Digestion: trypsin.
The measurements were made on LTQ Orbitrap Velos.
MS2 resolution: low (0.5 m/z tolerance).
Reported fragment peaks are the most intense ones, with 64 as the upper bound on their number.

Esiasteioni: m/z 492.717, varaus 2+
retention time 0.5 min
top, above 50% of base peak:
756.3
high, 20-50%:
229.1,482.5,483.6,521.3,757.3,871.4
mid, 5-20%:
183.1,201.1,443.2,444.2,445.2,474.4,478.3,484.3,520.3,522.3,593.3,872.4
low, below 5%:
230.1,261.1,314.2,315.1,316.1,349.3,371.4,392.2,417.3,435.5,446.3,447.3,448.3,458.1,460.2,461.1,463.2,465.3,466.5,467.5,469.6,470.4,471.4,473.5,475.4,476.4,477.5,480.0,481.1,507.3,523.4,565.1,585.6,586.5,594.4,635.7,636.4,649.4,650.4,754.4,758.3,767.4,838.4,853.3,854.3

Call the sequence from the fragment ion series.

Neutral precursor mass: 983.419 Da, from m/z 492.717 at charge 2+.

The y series goes from the C-terminus, and its starting value is water plus a proton (19.018):
y ion 349.3: +330.3 = unidentified residues
y ion 478.3: +129.0 = E
y ion 593.3: +115.0 = D
y ion 756.3: +163.0 = Y
y ion 871.4: +115.1 = D
What is left from the last y ion to MH+: 113.0 = L/I

b ladder from the N-terminus, baseline proton = 1.007:
b2 229.1: +228.1 = a mass that would fit D + L/I, or E + V, or M + P, or N + N
b3 392.2: +163.1 = Y
b5 636.4: +244.2 = a mass that would fit D + E, or F + P, or L/I + M, or M(+15.99) + P
b7 838.4: +202.0 = a mass that would fit A + M, or D + S, or T + T
Difference between MH+ less water and the last b ion: 128.0 = K/Q

Combined: LDYDE[gap 202.0](K/Q). These steps give only the mass of each gap. Read L as L or I.

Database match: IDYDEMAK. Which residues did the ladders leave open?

202.0: MA, 202.078 by calculation
Calculated mass 983.427 Da; observed 983.419 Da.

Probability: 99%
Ion assignments: 201.1 = a2+ or y2-NH3+; 229.1 = b2+; 349.3 = y3+; 392.2 = b3+; 460.2 = y4-H2O+; 478.3 = y4+; 483.6 = p-H2O++; 593.3 = y5+; 594.4 = y5+ isotope; 636.4 = b5+; 756.3 = y6+; 757.3 = y6+ isotope; 838.4 = b7+; 853.3 = y7-H2O+; 871.4 = y7+; 872.4 = y7+ isotope